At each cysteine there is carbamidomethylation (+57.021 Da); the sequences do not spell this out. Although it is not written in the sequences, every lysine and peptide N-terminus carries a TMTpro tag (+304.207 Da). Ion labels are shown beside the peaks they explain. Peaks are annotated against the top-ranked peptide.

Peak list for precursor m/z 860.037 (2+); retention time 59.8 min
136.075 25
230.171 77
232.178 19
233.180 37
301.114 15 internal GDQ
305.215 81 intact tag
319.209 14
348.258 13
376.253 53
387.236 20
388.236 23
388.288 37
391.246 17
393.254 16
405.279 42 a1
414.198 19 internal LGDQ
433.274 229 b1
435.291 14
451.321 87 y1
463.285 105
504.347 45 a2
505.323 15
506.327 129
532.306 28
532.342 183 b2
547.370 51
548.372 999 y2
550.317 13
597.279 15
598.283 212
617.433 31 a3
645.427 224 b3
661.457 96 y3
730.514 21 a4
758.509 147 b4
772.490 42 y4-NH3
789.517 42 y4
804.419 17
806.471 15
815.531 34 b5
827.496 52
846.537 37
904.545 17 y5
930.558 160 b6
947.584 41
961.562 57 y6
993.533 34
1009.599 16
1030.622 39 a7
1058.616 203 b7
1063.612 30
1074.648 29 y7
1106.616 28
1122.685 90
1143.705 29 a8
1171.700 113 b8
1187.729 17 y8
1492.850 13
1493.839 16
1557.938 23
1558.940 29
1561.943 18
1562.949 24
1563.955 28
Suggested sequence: QVLLGDQIPK, probability 0.99
Modifications: only the fixed ones | Monoisotopic mass: 1718.0588 Da | Cleavages seen: 9 of 9 | Protein match: Proteasome subunit beta type-6 (PSMB6, P28072) | Organism: Homo sapiens | Stretches of unproven order: none

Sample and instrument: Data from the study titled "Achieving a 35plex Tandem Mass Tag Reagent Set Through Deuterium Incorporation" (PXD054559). Taxon: Homo sapiens. Recorded for this sample: material: cells. Proteolysis: trypsin. Fragmentation by HCD.